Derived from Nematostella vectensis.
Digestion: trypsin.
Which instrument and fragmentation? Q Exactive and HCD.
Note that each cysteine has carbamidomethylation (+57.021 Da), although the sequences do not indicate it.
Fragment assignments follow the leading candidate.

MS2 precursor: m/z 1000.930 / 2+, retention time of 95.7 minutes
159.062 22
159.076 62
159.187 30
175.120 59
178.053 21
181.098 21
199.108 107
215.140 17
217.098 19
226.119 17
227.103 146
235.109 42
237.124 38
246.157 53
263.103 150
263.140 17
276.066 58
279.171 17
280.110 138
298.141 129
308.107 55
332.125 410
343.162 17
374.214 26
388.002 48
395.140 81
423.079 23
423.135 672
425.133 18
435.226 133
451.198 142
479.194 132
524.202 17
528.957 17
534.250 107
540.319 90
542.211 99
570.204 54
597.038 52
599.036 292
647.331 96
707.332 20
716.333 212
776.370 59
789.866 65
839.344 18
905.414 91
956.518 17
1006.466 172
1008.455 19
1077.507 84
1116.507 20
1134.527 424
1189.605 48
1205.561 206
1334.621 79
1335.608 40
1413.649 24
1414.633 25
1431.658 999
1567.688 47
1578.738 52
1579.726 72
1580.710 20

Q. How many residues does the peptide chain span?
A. It contains 17 residues.

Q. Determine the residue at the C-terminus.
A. R (arginine).

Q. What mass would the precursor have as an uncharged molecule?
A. Evaluating 2 × (m/z − 1.00728) gives 1999.845 Da.

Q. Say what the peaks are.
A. 1431.658 is y13; 423.135 is b3; 1134.527 is y10; 716.333 is y13 2+; 1205.561 is y11; 1006.466 is y8; 263.103 is b2; 227.103 is int(PE); 280.110 is int(CF-CO); 298.141 is int(PEA); 199.108 is int(PE-CO); 534.250 is y4; 542.211 is a4; 647.331 is y5; 905.414 is y7; 1077.507 is y9; 395.140 is a3; 789.866 is y14 2+; 776.370 is y6; 175.120 is y1; 276.066 is int(DC); 308.107 is int(CF); 570.204 is b4; 246.157 is y2; 1578.738 is y14; 235.109 is a2; 374.214 is y3; 1414.633 is y13-NH3; 1413.649 is y13-H2O; 1116.507 is y10-H2O; 707.332 is y13-H2O 2+

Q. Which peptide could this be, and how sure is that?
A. FDCFPEAGATEELCQAR
Est. probability: 99%
Other contenders: none

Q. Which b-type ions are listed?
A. b2, b3 and b4.

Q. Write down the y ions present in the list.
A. y1, y2, y3, y4, y5, y6, y7, y8, y9, y10, y11, y13 and y14.

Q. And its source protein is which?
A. P-type domain-containing protein (NEMVEDRAFT_v1g165897, A7S392), residues 7 to 23.

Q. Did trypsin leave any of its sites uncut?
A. No.